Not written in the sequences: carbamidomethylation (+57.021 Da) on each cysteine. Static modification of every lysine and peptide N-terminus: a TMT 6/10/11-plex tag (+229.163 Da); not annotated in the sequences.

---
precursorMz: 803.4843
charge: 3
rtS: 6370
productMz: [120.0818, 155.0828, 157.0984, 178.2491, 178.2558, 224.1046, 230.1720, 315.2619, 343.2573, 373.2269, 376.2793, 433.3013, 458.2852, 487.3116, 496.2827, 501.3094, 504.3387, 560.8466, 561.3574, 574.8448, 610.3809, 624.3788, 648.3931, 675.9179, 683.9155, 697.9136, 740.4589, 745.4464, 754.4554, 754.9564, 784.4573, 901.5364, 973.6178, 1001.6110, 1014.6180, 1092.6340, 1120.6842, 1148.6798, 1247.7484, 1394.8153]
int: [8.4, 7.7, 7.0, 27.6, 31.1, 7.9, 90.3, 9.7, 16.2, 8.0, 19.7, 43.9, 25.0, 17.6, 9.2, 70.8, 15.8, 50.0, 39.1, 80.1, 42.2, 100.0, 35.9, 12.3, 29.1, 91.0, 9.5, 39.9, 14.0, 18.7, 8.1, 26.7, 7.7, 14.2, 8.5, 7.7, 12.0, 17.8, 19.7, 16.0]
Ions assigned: 376.2793: y1 +K, 433.3013: y2 +G, 504.3387: y3 +A, 561.3574: y4 +G, 648.3931: y5 +S, 745.4464: y6 +P, 373.2269: y6^2, 901.5364: y8 +VG, 1014.6180: y9 +L, 343.2573: b1 +I, 458.2852: b2 +D, 1001.6110: b5 +KGE, 501.3094: b5^2, 1148.6798: b6 +F, 574.8448: b6^2, 1247.7484: b7 +V, 624.3788: b7^2, 1394.8153: b8 +F, 697.9136: b8^2, 754.4554: b9^2 +L, 487.3116: y3-17, 784.4573: y7-18, 315.2619: a1, 973.6178: a5, 1120.6842: a6, 155.0828: int GP, 157.0984: int VG, 120.0818: F immonium, 230.1720: tag ion, 754.9564: b9^2 iso1
Peptide candidates:
  IDKGEFVFLVGPSGAGK (very high)
Modifications: only the fixed ones; Formula: C104[13C]12H185N22[15N]3O29; Calculated mass: 2407.4084 Da; Error: +9.4 ppm; Share of listed intensity explained: 80%; Bond coverage: 13 of 16; From protein: Cell division ATP-binding protein FtsE (ftsE, B8FYY5); Location: 25-41; Protein's organism: Desulfitobacterium hafniense; Neutral mass: 2407.431 Da; Order not shown by the fragments: K3-E5, V10-G11

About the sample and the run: This sample is of Desulfitobacterium hafniense DCB-2 origin. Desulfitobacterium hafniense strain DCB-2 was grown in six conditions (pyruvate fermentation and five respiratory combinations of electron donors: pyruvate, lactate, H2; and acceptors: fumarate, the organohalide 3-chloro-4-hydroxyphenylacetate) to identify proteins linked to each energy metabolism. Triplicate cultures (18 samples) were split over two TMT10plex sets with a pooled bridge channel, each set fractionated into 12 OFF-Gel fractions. Digestion protease: trypsin. Fragmentation by HCD; spectra measured on Orbitrap Fusion Lumos.